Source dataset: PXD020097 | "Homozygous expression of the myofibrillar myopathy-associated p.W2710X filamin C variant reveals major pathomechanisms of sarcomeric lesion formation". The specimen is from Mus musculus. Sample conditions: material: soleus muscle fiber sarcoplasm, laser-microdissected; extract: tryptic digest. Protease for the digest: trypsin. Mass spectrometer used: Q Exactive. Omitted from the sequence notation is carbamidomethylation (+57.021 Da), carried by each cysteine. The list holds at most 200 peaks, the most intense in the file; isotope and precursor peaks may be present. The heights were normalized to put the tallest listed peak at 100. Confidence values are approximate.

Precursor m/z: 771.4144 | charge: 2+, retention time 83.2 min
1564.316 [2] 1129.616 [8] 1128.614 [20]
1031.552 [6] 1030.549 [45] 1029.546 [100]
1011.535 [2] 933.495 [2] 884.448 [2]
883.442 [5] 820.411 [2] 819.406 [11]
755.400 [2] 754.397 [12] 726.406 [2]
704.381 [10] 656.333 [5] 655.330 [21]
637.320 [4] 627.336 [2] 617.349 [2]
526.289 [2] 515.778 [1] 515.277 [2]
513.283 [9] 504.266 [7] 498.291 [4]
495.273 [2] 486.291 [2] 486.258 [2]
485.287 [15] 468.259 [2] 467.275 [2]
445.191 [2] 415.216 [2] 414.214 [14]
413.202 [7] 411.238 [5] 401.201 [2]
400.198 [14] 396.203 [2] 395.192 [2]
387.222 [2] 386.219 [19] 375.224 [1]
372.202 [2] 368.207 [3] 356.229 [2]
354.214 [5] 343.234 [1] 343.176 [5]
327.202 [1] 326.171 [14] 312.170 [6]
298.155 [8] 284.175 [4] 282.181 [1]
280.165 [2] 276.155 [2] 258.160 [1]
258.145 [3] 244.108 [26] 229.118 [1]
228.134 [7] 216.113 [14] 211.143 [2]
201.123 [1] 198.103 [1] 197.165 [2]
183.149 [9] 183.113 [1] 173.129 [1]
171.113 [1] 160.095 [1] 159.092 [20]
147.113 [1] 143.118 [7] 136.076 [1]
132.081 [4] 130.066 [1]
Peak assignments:
ion	m/z
y1	147.11
y2	276.16
y3	375.22
y4	504.27
y5	617.35
y6	704.38
y7	819.41
y9	1029.55
y9++	515.28
y10	1128.61
b2	171.11
b3	228.13
b4	414.21
b5	513.28
y2-H2O	258.15
y4-H2O	486.26
y9-H2O	1011.54
b4-H2O	396.20
b5-H2O	495.27
a2	143.12
a4	386.22
a5	485.29
internal SL-CO	173.13
internal SL-H2O	183.11
internal PI-CO	183.15
internal SL	201.12
internal PI	211.14
internal GW-CO	216.11
internal ID	229.12
internal GW	244.11
internal PID	326.17
internal GWV	343.18
internal PIDS	413.20
internal DSLE	445.19
internal PIDSL	526.29
internal PIDSLE	655.33
imm. W	159.09
imm. W M+1	160.10
a4 M+1	387.22
b4 M+1	415.22
a5 M+1	486.29
y9++ M+1	515.78
internal PIDSLE M+1	656.33
y7 M+1	820.41
y9 M+1	1030.55
y9 M+2	1031.55
y10 M+1	1129.62
Proposed peptide: GIGWVPIDSLEVEK
Reliability: almost certain
Runners-up: n/a
Chemical formula: C71H112N16O22 | Backbone bonds with an ion: 11 of 13 | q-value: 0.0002 | From protein: Nebulin (Neb, A0A571BF58) | Protein positions: 1685-1698 | Protein's organism: Mus musculus